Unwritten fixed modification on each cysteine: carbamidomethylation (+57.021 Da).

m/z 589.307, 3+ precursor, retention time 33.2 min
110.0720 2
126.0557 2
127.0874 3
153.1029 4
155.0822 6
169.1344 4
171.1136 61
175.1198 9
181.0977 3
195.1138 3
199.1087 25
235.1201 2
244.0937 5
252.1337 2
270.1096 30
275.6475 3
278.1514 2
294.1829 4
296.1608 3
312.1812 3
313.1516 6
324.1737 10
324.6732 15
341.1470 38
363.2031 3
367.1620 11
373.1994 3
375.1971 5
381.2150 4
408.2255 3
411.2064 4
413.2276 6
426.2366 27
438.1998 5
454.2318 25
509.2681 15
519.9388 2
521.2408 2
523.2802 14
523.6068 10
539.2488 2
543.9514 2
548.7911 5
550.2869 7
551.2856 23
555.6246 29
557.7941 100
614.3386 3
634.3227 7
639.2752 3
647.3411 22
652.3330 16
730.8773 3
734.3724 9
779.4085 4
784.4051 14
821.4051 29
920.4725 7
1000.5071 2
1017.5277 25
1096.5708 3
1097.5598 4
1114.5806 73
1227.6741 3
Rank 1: TPPGDALPPVSSPHTHR (prob. 99%)
Molecular formula: C77H120N24O24
Theoretical neutral mass: 1764.8907 Da
Explained intensity: 86%
Protein match: Epidermal growth factor receptor kinase substrate 8-like protein 2 (EPS8L2, Q9H6S3)
Residues: 469-485
Taxon: Homo sapiens
Order not fixed by the main ion series: G4-A6
Fragment annotation:
- 175.12: y1
- 312.18: y2
- 413.23: y3
- 550.29: y4
- 275.65: y4^2+
- 647.34: y5
- 324.17: y5^2+
- 734.37: y6
- 821.41: y7
- 411.21: y7^2+
- 920.47: y8
- 1017.53: y9
- 509.27: y9^2+
- 1114.58: y10
- 557.79: y10^2+
- 1227.67: y11
- 614.34: y11^2+
- 784.41: y15^2+
- 555.62: y16^3+
- 199.11: b2
- 296.16: b3
- 539.25: b6
- 652.33: b7
- 1000.51: y9-NH3
- 1096.57: y10-H2O
- 1097.56: y10-NH3
- 548.79: y10-H2O^2+
- 181.10: b2-H2O
- 278.15: b3-H2O
- 521.24: b6-H2O
- 634.32: b7-H2O
- 171.11: a2
- 127.09: PG-CO internal
- 155.08: PG internal
- 195.11: PP internal
- 235.12: PH internal
- 244.09: GDA internal
- 252.13: PPG internal
- 270.11: PGD internal
- 294.18: PPV internal
- 341.15: PGDA internal
- 367.16: PPGD internal
- 381.22: PPVS internal
- 438.20: PPGDA internal
- 454.23: PGDAL internal
- 551.29: PPGDAL internal
- 110.07: H immonium

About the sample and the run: The specimen is from Homo sapiens. Spectra were acquired by HCD fragmentation.